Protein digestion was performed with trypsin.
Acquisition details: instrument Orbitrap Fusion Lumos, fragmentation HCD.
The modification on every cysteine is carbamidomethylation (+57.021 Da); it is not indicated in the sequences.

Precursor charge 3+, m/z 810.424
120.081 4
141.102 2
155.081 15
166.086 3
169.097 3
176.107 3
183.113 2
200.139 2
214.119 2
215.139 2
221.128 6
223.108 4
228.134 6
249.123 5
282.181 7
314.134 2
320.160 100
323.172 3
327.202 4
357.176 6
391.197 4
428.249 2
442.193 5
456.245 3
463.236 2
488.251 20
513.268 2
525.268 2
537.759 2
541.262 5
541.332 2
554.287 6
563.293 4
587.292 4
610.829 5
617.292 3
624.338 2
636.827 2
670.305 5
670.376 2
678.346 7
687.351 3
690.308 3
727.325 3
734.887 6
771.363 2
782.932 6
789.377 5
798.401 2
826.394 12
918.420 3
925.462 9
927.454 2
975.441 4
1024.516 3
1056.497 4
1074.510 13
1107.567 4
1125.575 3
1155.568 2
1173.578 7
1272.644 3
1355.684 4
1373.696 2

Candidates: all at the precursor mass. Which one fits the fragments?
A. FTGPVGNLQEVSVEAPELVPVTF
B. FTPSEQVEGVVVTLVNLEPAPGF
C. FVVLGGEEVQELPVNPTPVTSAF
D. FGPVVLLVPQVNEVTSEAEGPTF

B (FTPSEQVEGVVVTLVNLEPAPGF). Ion types: b and y; matched: 2 for A, 15 for B, 1 for C and 1 for D.

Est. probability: 99%
Fragment annotation:
| m/z | ion |
|---|---|
| 120.081 | imm(F) |
| 141.102 | int(PA-CO) |
| 155.081 | int(PG) |
| 166.086 | y1 |
| 169.097 | int(PA) |
| 200.139 | int(QV-CO) |
| 214.119 | int(VN) |
| 215.139 | int(TL) |
| 221.128 | a2 |
| 223.108 | y2 |
| 228.134 | int(QV) |
| 249.123 | b2 |
| 314.134 | int(PSE) |
| 320.160 | y3 |
| 323.172 | int(PAPG) |
| 327.202 | int(LVN) |
| 357.176 | int(EQV) |
| 391.197 | y4 |
| 428.249 | int(TLVN) |
| 442.193 | int(PSEQ) |
| 456.245 | int(VNLE) |
| 488.251 | y5 |
| 541.262 | int(PSEQV) |
| 617.292 | y6 |
| 670.305 | int(PSEQVE) |
| 690.308 | b6 |
| 771.363 | b7-H2O |
| 789.377 | b7 |
| 918.420 | b8 |
| 975.441 | b9 |
| 1056.497 | b10-H2O |
| 1074.510 | b10 |
| 1155.568 | b11-H2O |
| 1173.578 | b11 |
| 1272.644 | b12 |
| 1355.684 | b13-H2O |
| 1373.696 | b13 |